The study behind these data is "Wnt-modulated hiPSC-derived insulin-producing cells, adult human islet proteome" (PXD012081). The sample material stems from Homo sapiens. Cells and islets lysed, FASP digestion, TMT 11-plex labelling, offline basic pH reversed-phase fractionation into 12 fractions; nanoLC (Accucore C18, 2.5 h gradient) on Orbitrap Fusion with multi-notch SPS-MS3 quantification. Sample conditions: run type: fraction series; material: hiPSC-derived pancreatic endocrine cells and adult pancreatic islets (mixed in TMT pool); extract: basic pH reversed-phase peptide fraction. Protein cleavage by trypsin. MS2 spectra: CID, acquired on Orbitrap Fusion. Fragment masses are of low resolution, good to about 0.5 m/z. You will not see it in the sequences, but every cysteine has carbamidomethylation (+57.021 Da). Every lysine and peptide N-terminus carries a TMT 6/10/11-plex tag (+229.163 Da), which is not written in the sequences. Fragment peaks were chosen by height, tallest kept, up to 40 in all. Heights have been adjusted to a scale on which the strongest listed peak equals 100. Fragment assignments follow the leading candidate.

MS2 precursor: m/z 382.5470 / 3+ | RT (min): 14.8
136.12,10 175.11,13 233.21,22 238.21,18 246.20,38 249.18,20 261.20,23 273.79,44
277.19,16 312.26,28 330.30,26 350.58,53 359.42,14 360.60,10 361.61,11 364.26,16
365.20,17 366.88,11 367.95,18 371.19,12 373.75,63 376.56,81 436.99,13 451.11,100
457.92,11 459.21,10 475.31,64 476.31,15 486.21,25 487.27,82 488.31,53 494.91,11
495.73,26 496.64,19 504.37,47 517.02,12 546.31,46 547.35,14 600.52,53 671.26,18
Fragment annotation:
| m/z | ion |
|---|---|
| 136.12 | Imm-Y |
| 175.11 | y1+ |
| 238.21 | y3++ |
| 273.79 | y4++ |
| 312.26 | y2+ |
| 330.30 | y5++ |
| 376.56 | precursor-H2O+++ |
| 475.31 | y3+ |
| 476.31 | y3+ M+1 |
| 486.21 | b7++ |
| 487.27 | b3+ |
| 546.31 | y4+ |
| 547.35 | y4+ M+1 |
| 600.52 | b4+ |
ID: DAALAYHR, probability 95%
Mods: only the fixed ones; Chemical formula: C48[13C]4H81N14[15N]O14; Theoretical neutral mass: 1144.6192 Da; Precursor mass error: -0.0 ppm; Precursor neutral mass: 1144.619 Da; Order taken from the database: D1-A3